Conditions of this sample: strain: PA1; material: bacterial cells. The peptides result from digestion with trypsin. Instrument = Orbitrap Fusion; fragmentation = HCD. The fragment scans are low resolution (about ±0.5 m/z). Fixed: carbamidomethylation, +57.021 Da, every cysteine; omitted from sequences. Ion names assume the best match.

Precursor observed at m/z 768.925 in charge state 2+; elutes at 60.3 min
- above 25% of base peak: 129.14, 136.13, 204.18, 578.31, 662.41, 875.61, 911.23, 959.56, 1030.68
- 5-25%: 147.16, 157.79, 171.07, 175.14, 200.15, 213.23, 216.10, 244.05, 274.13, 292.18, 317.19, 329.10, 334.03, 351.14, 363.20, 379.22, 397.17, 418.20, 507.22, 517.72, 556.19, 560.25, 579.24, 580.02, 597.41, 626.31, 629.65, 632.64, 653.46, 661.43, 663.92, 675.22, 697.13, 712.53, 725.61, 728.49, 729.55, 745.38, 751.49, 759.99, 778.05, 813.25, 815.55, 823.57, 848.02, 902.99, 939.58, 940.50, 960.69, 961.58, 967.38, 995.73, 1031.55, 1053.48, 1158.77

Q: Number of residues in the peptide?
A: 15 amino acid residues.

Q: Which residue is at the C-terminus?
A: Lysine, K.

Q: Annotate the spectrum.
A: {"y1": 147.16, "y2": 204.18, "y3": 317.19, "y4": 418.20, "y6": 662.41, "y9": 959.56, "y10": 1030.68, "y11": 1158.77, "y12^2+": 661.43, "y13^2+": 697.13, "y14^2+": 725.61, "b3": 216.10, "b4": 379.22, "b5": 507.22, "b6": 578.31, "b9": 875.61, "y1-H2O": 129.14, "b6-H2O": 560.25, "b8-NH3": 745.38, "a4": 351.14, "p-H2O^2+": 759.99, "Imm-Y": 136.13, "b6 13C": 579.24, "y9 13C": 960.69, "y10 13C": 1031.55}

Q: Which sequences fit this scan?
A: SGAYKAPSLPFTLGK 0.99

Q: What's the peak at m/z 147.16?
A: The peak at m/z 147.16 comes from y1, that is, the last residue (K), charge 1+.